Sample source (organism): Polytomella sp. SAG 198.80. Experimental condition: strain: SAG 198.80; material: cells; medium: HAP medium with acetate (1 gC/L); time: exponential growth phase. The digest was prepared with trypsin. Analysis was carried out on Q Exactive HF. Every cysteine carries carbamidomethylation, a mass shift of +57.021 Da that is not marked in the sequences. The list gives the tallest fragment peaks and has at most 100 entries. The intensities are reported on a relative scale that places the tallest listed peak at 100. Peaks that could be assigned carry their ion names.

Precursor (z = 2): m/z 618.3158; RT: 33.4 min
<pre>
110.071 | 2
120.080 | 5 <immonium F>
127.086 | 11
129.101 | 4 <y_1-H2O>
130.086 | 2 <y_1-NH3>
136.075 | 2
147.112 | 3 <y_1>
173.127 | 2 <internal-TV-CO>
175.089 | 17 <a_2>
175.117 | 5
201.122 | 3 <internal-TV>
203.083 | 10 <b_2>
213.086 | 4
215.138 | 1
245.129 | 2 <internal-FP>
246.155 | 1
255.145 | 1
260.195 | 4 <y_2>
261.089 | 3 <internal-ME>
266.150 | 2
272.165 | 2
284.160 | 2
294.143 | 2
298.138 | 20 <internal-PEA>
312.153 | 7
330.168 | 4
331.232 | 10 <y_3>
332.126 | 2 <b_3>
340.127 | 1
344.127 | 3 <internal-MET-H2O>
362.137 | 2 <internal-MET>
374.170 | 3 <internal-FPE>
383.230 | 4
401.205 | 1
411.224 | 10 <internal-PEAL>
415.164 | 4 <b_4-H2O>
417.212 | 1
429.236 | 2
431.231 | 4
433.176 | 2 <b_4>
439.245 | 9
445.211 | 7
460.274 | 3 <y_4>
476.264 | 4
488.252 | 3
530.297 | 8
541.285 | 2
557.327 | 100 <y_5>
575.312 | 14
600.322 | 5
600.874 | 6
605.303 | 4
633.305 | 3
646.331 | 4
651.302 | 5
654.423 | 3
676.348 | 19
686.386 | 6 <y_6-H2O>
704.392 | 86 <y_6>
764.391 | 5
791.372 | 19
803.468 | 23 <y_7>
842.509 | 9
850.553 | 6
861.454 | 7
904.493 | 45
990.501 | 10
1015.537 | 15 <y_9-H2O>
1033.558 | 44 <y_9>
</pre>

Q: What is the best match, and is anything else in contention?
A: AMETVFPEALK
Posterior probability: 0.99

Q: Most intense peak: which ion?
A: m/z 557.327 = y_5; the last 5 residues (PEALK), charge 1+.

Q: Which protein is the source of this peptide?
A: Serine hydroxymethyltransferase (PPAR00522_LOCUS6047, A0A7S0YGU1, Polytomella parva), residues 6 to 16 (other genes whose proteins hold it: 1).

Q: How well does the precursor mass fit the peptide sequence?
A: The calculated m/z is 618.3207, so the error is -7.9 ppm.